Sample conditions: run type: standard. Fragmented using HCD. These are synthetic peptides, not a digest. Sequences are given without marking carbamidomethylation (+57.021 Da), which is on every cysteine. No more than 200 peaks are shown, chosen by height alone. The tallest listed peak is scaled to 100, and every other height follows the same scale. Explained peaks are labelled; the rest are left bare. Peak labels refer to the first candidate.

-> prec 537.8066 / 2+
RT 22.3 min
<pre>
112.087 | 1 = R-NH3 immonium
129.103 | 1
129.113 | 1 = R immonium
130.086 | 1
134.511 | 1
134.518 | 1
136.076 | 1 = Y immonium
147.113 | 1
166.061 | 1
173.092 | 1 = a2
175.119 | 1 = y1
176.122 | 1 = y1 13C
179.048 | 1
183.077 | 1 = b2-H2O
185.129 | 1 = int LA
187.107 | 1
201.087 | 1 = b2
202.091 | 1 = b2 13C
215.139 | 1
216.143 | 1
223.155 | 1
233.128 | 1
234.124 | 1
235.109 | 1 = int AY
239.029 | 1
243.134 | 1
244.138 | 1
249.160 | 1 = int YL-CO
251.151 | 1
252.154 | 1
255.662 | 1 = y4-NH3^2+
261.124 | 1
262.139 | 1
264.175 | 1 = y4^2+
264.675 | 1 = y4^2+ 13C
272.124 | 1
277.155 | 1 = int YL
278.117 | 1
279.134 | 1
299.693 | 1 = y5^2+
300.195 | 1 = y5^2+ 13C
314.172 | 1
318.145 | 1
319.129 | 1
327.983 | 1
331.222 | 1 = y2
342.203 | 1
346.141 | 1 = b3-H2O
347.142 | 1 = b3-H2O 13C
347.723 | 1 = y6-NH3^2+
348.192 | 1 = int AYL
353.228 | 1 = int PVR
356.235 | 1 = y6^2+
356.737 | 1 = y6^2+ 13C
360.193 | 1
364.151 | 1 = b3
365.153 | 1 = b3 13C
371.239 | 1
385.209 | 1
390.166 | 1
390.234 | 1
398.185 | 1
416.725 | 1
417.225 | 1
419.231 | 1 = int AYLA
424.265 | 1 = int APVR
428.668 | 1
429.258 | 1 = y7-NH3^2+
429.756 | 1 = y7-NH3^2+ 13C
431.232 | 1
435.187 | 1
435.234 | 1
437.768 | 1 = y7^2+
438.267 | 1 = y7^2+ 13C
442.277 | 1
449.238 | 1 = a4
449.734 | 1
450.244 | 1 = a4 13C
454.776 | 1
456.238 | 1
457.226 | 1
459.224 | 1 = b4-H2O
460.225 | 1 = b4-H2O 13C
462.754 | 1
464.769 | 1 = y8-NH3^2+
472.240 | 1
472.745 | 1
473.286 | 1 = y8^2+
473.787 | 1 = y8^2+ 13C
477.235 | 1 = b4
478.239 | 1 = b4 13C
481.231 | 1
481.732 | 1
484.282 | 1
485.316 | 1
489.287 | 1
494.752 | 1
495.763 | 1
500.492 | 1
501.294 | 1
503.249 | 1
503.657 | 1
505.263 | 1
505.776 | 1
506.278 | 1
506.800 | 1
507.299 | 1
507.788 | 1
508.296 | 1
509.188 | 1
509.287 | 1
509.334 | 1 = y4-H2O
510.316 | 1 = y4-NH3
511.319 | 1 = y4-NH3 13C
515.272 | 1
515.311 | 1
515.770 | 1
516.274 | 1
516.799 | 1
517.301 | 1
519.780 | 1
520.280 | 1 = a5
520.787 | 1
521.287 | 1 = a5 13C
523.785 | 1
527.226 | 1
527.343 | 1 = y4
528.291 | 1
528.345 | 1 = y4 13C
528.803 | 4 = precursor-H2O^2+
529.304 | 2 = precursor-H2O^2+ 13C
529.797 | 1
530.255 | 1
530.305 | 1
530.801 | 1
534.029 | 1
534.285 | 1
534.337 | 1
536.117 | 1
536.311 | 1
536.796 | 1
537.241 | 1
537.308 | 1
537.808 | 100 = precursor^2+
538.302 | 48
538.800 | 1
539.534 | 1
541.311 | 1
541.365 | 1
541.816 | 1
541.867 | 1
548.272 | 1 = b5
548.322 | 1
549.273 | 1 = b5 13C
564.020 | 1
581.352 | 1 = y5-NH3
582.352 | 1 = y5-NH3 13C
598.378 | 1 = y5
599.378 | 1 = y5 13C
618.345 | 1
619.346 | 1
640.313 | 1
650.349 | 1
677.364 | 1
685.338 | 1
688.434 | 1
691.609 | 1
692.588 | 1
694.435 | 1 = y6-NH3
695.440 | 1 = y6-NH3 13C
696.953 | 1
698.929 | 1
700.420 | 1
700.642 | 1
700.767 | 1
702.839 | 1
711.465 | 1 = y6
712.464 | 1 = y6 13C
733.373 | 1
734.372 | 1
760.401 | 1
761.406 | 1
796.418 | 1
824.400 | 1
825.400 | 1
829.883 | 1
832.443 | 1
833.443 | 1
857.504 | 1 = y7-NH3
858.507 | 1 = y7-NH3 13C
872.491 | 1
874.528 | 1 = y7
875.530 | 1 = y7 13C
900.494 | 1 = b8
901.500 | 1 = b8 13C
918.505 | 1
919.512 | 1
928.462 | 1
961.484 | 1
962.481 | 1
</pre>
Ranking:
1. EAYLAPVRR [almost certain]
Mods: none
Calculated mass: 1073.5982 Da
Error: +0.4 ppm
Cleavages seen: 7 of 8
Neutral mass: 1073.599 Da